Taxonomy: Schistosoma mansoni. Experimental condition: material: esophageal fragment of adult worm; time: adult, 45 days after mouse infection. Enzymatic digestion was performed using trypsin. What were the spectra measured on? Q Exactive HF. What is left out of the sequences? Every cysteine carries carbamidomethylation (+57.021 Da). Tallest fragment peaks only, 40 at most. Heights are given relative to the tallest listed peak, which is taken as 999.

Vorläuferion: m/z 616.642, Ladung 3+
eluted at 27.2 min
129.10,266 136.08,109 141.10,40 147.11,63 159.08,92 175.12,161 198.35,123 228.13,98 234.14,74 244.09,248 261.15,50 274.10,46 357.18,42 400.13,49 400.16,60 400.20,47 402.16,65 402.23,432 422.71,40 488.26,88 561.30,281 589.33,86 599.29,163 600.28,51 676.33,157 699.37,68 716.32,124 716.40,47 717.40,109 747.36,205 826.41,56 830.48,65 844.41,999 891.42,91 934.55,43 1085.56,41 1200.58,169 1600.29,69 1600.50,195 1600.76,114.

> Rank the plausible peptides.
INEYKDQLPADEREK (confident)

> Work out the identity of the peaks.
844.41 is y7, 561.30 is y4, 129.10 is y1-H2O, 244.09 is int. NE, 747.36 is y6, 1200.58 is y10, 676.33 is y5, 136.08 is immonium Y, 228.13 is b2, 891.42 is b7, 147.11 is y1, 826.41 is y7-H2O, 357.18 is b3, 1085.56 is y9, 422.71 is y7^2+
Looks chimeric with: SADQIQSVPASK (2+, m/z 615.82): 159.08 is b2, 234.14 is y2, 274.10 is b3, 402.16 is b4, 402.23 is y4, 716.40 is y7